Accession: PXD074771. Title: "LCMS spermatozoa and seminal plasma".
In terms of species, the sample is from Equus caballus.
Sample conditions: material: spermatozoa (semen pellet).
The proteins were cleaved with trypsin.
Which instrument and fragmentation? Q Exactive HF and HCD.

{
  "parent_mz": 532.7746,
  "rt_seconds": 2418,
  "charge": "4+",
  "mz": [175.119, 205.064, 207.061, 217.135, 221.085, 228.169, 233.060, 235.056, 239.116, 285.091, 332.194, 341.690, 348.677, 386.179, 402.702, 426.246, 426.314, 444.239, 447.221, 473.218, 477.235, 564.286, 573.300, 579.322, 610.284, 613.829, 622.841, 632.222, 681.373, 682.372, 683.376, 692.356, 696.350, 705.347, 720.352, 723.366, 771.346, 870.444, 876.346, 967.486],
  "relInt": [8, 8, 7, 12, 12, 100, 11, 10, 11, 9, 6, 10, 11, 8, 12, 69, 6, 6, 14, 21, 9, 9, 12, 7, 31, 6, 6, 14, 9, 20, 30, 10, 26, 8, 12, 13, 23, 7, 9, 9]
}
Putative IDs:
  THFSPSNIVLDLPSAVPGPR + an aluminium ion in place of three protons (+23.958 Da) (site open) (40%)
Observed mass: 2127.069 Da
Fragment annotation:
| m/z | ion |
|---|---|
| 175.119 | y1 |
| 239.116 | b2 |
| 386.179 | b3 |
| 426.246 | y4 |
| 473.218 | b4 |
| 564.286 | y11-H2O 2+ |
| 573.300 | y11 2+ |
| 579.322 | y6-NH3 |
| 613.829 | y12-H2O 2+ |
| 622.841 | y12 2+ |
| 683.376 | y7 |
| 723.366 | b13 2+ |
| 771.346 | b7 |